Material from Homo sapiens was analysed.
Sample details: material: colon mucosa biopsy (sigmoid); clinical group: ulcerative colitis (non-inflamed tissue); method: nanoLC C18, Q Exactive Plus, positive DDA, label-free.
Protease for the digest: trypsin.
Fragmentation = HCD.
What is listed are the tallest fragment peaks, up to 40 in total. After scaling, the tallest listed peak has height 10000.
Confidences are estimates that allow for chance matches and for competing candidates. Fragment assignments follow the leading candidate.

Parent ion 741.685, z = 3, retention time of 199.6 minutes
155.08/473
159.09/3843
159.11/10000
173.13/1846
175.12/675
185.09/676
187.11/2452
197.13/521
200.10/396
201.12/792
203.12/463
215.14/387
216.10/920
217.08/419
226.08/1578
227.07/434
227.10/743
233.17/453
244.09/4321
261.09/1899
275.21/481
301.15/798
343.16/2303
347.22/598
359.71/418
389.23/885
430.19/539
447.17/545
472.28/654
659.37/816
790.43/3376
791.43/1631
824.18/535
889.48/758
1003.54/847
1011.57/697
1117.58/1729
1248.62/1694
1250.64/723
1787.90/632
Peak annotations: 275.21 y2, 790.43 y7, 889.48 y8, 1003.54 y9, 1117.58 y10, 1248.62 y11, 187.11 b2, 301.15 b3, 430.19 b4, 159.11 a2, 200.10 int. AQ, 216.10 int. NE-CO, 226.08 int. NE-H2O, 244.09 int. NE, 261.09 int. ME, 343.16 int. VNE, 159.09 immonium W
Best candidate: SVNEVMEWMNNVMNAQAKK 99%
PTMs: none
Chemical formula: C93H151N27O30S3
Calculated mass: 2222.0282 Da
Intensity explained: 70%
Protein match: Heat shock protein 105 kDa (HSPH1, Q92598)
Order not shown by the fragments: S1-V2, V5-W8, M13-A17